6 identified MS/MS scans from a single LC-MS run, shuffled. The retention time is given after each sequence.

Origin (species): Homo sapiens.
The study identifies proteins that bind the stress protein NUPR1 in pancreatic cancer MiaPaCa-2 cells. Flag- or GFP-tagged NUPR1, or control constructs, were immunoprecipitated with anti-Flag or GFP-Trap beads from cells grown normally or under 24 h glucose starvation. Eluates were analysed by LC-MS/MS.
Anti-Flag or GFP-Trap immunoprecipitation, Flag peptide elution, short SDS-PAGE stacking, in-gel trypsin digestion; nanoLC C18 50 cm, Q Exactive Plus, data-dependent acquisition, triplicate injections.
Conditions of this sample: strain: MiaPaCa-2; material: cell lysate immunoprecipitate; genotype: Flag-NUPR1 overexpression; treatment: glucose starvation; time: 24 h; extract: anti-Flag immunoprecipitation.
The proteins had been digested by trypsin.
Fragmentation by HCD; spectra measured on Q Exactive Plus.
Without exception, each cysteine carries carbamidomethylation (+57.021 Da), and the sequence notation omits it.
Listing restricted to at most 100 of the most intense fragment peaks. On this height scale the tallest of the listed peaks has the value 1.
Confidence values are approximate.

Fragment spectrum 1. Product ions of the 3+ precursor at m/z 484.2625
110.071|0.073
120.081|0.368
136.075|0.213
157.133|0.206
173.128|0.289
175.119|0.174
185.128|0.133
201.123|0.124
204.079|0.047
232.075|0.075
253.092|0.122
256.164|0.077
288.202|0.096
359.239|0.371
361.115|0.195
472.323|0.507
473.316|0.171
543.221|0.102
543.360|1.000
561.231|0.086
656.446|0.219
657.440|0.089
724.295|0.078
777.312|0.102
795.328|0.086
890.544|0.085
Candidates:
1. TVCAEYAIALALR (prob. 99%)
Explained peaks:
175.119 → y1 +R
288.202 → y2 +L
359.239 → y3 +A
472.323 → y4 +L
543.360 → y5 +A
656.446 → y6 +I
890.544 → y8 +YA
201.123 → b2 +TV
561.231 → b5 +CAE
724.295 → b6 +Y
795.328 → b7 +A
543.221 → b5-H2O
173.128 → a2
157.133 → AI-CO internal
185.128 → AI internal
204.079 → CA-CO internal
232.075 → CA internal
256.164 → AIA internal
361.115 → CAE internal
136.075 → imm(Y)
RT (min): 128.8

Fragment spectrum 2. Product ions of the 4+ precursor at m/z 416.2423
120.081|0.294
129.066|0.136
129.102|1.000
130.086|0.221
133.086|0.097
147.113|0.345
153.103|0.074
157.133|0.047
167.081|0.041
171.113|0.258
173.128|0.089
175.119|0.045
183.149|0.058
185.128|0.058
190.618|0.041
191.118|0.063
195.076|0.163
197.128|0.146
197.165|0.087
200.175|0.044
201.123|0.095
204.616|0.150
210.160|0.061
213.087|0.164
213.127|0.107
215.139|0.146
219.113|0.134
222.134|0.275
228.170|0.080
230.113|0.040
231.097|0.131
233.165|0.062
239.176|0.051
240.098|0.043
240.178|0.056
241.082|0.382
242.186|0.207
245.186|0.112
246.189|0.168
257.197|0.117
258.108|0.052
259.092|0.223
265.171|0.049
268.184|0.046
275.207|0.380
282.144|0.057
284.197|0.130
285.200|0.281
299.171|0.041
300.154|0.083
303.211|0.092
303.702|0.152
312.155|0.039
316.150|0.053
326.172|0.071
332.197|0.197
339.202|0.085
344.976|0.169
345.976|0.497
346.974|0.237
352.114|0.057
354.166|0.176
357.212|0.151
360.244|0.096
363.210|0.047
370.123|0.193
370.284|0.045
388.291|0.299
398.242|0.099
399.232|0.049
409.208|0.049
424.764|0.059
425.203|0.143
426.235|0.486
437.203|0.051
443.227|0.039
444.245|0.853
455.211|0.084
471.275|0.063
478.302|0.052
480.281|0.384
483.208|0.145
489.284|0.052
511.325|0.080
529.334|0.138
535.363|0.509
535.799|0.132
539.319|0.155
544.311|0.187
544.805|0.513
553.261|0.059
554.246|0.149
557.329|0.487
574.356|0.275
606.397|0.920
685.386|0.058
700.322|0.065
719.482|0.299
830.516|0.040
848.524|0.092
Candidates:
1. KVESLQEEIAFLKK (prob. 99%)
Explained peaks:
147.113 → y1 +K
275.207 → y2 +K
388.291 → y3 +L
535.363 → y4 +F
268.184 → y4^2
606.397 → y5 +A
303.702 → y5^2
719.482 → y6 +I
360.244 → y6^2
848.524 → y7 +E
424.764 → y7^2
489.284 → y8^2 +E
228.170 → b2 +KV
357.212 → b3 +E
444.245 → b4 +S
557.329 → b5 +L
685.386 → b6 +Q
129.102 → y1-H2O
130.086 → y1-NH3
257.197 → y2-H2O
370.284 → y3-H2O
830.516 → y7-H2O
480.281 → y8-H2O^2
544.311 → y9-H2O^2
544.805 → y9-NH3^2
210.160 → b2-H2O
339.202 → b3-H2O
426.235 → b4-H2O
539.319 → b5-H2O
200.175 → a2
529.334 → a5
157.133 → IA-CO internal
173.128 → SL-CO internal
185.128 → IA internal
191.118 → AF-CO internal
201.123 → SL internal
219.113 → AF internal
230.113 → QE-CO internal
231.097 → EE-CO internal
240.098 → QE-H2O internal
241.082 → EE-H2O internal
242.186 → LK internal
258.108 → QE internal
259.092 → EE internal
316.150 → VES internal
332.197 → IAF internal
120.081 → imm(F)
RT (min): 99.3

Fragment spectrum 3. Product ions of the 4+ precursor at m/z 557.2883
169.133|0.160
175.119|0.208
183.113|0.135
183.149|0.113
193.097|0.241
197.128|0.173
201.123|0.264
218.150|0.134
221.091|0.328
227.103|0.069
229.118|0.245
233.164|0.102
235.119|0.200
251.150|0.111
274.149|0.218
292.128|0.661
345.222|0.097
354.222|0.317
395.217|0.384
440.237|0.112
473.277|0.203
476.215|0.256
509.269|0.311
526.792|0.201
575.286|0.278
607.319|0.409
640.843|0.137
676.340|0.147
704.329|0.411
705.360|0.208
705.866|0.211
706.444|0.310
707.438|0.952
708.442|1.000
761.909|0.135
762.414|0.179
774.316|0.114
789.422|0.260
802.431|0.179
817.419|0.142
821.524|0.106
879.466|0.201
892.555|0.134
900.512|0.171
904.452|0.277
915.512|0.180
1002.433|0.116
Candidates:
1. KAM[+15.9949]EVEIEDLHLQIDDIAK (prob. 99%)
Explained peaks:
218.150 → y2 +AK
802.431 → y7
915.512 → y8 +L
526.792 → y9^2 +H
640.843 → y11^2 +DL
705.360 → y12^2 +E
761.909 → y13^2 +I
676.340 → y17^3
476.215 → b4
575.286 → b5 +V
704.329 → b6 +E
817.419 → b7 +I
201.123 → y2-NH3
183.113 → b2-NH3
789.422 → a7
705.866 → y12^2 13C
762.414 → y13^2 13C
RT (min): 118.1

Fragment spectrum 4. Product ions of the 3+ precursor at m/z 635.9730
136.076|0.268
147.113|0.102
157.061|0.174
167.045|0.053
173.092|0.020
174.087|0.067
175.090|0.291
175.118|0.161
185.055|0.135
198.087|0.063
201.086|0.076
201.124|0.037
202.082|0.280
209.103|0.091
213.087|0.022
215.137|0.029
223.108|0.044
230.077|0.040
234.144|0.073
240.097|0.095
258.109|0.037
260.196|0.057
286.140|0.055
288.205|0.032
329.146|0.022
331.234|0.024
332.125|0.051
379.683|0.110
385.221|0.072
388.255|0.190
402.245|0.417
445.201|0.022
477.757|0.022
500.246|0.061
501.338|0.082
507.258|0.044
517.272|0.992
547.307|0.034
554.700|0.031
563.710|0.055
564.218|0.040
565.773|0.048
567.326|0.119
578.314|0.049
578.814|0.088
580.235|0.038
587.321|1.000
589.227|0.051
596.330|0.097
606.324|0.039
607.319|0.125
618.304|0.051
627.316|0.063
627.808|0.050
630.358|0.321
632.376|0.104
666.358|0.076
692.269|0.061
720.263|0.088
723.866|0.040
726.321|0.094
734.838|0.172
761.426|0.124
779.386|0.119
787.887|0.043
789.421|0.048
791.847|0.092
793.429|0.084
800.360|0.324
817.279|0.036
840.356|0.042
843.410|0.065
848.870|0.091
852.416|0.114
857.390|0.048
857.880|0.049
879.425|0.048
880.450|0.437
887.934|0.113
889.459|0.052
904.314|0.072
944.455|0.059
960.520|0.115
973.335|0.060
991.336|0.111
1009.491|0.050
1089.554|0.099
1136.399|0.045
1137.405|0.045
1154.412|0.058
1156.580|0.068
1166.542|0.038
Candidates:
1. MAEQDNKEAQEMIGALK (prob. 99%)
Explained peaks:
147.113 → y1 +K
260.196 → y2 +L
331.234 → y3 +A
388.255 → y4 +G
501.338 → y5 +I
632.376 → y6 +M
761.426 → y7 +E
960.520 → y9 +AQ
1089.554 → y10 +E
666.358 → y12^2 +NK
723.866 → y13^2 +D
787.887 → y14^2 +Q
852.416 → y15^2 +E
887.934 → y16^2 +A
332.125 → b3 +MAE
779.386 → y14-NH3^2
843.410 → y15-H2O^2
879.425 → y16-NH3^2
175.090 → a2
RT (min): 97.9

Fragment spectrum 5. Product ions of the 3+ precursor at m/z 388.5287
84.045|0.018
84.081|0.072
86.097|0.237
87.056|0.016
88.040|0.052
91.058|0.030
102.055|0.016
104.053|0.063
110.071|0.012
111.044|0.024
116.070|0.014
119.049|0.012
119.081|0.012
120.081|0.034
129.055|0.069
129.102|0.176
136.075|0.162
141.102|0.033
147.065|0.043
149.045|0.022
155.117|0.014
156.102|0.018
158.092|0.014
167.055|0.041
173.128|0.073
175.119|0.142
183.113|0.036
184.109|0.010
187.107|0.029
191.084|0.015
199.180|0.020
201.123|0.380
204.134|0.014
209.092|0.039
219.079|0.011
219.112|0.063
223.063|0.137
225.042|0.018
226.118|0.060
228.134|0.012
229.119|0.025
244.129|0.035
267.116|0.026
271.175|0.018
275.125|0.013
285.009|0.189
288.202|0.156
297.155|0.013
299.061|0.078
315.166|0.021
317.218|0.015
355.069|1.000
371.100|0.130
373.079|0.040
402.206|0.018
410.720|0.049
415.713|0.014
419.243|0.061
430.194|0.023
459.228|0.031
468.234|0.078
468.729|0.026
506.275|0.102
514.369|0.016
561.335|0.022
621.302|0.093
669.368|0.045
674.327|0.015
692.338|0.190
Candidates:
1. DLDKADSMIR (prob. 99%)
Explained peaks:
175.119 → y1 +R
288.202 → y2 +I
419.243 → y3 +M
506.275 → y4 +S
621.302 → y5 +D
692.338 → y6 +A
410.720 → y7^2 +K
468.234 → y8^2 +D
229.119 → b2 +DL
158.092 → y1-NH3
271.175 → y2-NH3
674.327 → y6-H2O
402.206 → y7-NH3^2
459.228 → y8-H2O^2
88.040 → a1
201.123 → a2
315.166 → DKA internal
430.194 → DKAD internal
84.081 → imm(K-NH3)
86.097 → imm(L/I)
104.053 → imm(M)
RT (min): 66.7

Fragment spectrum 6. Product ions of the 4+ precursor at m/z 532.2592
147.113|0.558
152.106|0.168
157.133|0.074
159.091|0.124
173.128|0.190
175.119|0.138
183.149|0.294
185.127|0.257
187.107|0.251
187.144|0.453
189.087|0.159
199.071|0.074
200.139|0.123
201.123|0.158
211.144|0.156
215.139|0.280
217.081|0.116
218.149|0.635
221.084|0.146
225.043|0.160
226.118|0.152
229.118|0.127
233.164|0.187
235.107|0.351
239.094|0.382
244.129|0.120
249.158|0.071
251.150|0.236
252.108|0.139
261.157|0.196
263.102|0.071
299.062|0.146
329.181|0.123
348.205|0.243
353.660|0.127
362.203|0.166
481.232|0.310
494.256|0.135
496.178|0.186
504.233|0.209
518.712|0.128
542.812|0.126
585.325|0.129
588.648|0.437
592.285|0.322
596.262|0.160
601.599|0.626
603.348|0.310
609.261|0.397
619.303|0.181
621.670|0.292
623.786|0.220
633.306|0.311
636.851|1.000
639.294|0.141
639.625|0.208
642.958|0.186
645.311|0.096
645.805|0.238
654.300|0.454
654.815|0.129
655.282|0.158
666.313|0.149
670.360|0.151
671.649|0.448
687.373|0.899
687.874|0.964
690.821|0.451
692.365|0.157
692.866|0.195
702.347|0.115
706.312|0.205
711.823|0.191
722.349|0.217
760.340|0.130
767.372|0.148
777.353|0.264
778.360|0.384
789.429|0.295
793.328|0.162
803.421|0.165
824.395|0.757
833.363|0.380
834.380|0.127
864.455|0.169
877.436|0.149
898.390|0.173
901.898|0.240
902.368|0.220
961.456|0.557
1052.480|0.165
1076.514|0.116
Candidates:
1. IPLHNEDAFQHGICFEAK (prob. 99%)
Explained peaks:
147.113 → y1 +K
218.149 → y2 +A
494.256 → y4 +FE
654.300 → y5 +C
767.372 → y6 +I
824.395 → y7 +G
961.456 → y8 +H
481.232 → y8^2
711.823 → y12^2
833.363 → y14^2 +NE
901.898 → y15^2 +H
601.599 → y15^3
639.294 → y16^3 +L
671.649 → y17^3 +P
211.144 → b2 +IP
200.139 → y2-H2O
201.123 → y2-NH3
329.181 → y3-H2O
645.311 → y11-H2O^2
645.805 → y11-NH3^2
183.149 → a2
348.205 → PLH internal
496.178 → HNED internal
706.312 → PLHNED internal
639.625 → y16^3 13C
RT (min): 96.1